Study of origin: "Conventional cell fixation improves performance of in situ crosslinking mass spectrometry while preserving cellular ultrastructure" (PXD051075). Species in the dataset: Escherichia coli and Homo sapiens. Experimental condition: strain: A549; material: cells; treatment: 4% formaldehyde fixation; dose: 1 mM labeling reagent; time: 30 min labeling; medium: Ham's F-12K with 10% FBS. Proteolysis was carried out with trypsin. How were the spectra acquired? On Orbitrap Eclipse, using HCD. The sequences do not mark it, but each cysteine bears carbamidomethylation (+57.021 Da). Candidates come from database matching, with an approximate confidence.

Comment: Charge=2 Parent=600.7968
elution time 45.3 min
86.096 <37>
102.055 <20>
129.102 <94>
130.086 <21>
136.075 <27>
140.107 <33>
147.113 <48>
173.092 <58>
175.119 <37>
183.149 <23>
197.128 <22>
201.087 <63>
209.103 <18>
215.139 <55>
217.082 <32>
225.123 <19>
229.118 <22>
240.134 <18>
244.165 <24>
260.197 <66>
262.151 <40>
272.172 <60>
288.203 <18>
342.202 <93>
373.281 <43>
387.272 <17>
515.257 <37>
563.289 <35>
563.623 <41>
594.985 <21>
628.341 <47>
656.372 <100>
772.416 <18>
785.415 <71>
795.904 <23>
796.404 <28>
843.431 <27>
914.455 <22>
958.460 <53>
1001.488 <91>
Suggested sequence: ELDSQLNEPR
Certainty: high, 99%
Lower-ranked matches: n/a
Mods: none | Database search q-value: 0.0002 | From protein: Nuclear pore complex protein Nup98-Nup96 (NUP98, P52948) | Species: Homo sapiens | Precursor neutral mass: 1199.579 Da
Fragment assignments:
86.096 <37> [imm. L/I]
102.055 <20> [a1]
129.102 <94> [?]
130.086 <21> [?]
136.075 <27> [?]
140.107 <33> [?]
147.113 <48> [?]
173.092 <58> [?]
175.119 <37> [y1]
183.149 <23> [?]
197.128 <22> [?]
201.087 <63> [?]
209.103 <18> [?]
215.139 <55> [a2]
217.082 <32> [?]
225.123 <19> [b2-H2O]
229.118 <22> [?]
240.134 <18> [?]
244.165 <24> [?]
260.197 <66> [?]
262.151 <40> [?]
272.172 <60> [y2]
288.203 <18> [?]
342.202 <93> [?]
373.281 <43> [?]
387.272 <17> [?]
515.257 <37> [y4]
563.289 <35> [?]
563.623 <41> [?]
594.985 <21> [?]
628.341 <47> [y5]
656.372 <100> [?]
772.416 <18> [?]
785.415 <71> [?]
795.904 <23> [?]
796.404 <28> [?]
843.431 <27> [y7]
914.455 <22> [?]
958.460 <53> [y8]
1001.488 <91> [?]